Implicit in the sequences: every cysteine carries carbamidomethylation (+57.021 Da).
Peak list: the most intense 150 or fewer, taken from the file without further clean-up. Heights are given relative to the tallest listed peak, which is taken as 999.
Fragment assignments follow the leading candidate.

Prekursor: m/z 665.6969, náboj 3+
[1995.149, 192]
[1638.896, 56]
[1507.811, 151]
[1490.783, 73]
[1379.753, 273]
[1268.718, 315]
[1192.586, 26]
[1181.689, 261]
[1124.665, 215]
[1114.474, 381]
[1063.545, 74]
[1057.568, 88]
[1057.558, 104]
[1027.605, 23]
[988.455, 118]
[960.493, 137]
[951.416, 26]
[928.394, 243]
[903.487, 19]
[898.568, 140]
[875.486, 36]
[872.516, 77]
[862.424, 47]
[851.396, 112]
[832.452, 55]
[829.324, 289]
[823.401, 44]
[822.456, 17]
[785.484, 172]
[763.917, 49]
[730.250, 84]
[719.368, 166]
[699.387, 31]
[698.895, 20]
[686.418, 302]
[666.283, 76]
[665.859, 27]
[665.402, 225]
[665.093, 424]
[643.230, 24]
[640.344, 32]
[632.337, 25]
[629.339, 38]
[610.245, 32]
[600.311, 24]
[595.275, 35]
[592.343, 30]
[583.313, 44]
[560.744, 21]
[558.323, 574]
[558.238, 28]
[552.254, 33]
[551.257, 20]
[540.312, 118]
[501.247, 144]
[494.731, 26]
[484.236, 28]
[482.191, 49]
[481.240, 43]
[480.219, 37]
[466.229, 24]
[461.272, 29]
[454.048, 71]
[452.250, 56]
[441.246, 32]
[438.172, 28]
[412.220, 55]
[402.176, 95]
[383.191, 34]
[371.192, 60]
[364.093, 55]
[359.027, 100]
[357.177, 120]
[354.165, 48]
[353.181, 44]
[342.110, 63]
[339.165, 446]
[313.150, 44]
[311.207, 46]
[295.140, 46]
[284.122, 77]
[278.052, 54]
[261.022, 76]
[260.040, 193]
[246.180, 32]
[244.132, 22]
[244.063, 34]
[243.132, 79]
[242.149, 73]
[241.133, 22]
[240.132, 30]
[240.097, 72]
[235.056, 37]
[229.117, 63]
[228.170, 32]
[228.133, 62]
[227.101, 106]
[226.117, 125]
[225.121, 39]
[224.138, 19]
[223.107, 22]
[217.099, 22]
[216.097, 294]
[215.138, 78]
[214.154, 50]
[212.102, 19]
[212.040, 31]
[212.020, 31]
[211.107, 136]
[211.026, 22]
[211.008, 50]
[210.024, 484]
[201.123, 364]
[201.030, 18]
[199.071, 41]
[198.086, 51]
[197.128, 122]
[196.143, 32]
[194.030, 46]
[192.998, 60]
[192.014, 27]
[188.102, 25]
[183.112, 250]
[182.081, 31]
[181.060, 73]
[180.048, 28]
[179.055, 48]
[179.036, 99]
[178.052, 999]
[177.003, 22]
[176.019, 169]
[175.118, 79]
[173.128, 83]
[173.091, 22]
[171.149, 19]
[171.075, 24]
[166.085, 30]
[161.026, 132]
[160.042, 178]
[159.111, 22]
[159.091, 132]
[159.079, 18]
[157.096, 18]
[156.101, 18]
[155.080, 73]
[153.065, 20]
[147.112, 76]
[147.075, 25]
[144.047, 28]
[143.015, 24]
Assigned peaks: 147.11 = y1 | 246.18 = y2 | 461.27 = y5 | 558.32 = y6 | 686.42 = y7 | 785.48 = y8 | 898.57 = y9 | 1027.61 = y10 | 1124.67 = y11 | 1181.69 = y12 | 1268.72 = y13 | 699.39 = y14 2+ | 1638.90 = y16 | 229.12 = b2 | 357.18 = b3 | 228.17 = y2-H2O | 540.31 = y6-H2O | 1379.75 = y14-H2O | 1507.81 = y15-H2O | 211.11 = b2-H2O | 339.17 = b3-H2O | 452.25 = b4-H2O | 1192.59 = b11-H2O | 201.12 = a2 | 198.09 = int(GAS-H2O) | 216.10 = int(GAS) | 226.12 = int(PGA) | 284.12 = int(GPE) | 313.15 = int(PGAS) | 353.18 = int(LQE-H2O) | 371.19 = int(LQE) | 412.22 = int(PGASV) | 217.10 = int(GAS) M+1
Sequence: EVQLQESGPELVKPGASVK
Estimated confidence: 0.99
Elemental formula: C87H147N23O30; Theoretical neutral mass: 1994.0684 Da; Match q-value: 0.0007; Protein match: Anti-V3 immunglobulin heavy chain (A0A978W7D6); Location: 1-19; Species: Mus musculus; Residues the ladder does not order: E1-V2, L4-Q5, G15-S17

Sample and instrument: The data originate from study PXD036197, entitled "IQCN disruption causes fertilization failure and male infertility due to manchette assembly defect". Source organism: Mus musculus. Experimental condition: strain: C57BL/6J; material: testis; time: 8 weeks of age; extract: calmodulin immunoprecipitation eluate. Cleaved with trypsin. Recorded on Q Exactive HF. The software merged each recognised isotope cluster into one peak at charge 1.